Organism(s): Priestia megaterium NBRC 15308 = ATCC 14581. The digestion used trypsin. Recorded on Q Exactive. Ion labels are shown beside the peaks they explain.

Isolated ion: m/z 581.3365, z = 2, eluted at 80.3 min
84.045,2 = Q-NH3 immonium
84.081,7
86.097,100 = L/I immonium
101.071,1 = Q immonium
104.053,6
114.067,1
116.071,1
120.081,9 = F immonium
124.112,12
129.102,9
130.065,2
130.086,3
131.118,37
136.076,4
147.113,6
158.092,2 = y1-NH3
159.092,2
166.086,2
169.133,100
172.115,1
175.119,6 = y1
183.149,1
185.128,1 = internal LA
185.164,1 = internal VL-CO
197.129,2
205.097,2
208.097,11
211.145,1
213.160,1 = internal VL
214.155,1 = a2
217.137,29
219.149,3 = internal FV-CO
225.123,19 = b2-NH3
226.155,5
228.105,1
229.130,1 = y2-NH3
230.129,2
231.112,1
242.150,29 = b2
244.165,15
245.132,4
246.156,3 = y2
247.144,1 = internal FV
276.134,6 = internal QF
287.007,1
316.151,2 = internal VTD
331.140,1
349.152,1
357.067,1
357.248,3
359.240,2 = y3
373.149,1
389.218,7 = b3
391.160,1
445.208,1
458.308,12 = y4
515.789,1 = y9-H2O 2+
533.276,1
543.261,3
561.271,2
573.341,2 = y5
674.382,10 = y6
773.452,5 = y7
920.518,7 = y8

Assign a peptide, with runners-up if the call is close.
1) LQFVTDVLAR (99%)

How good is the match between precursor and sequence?
By calculation the m/z is 581.3350, which means an error of +2.7 ppm.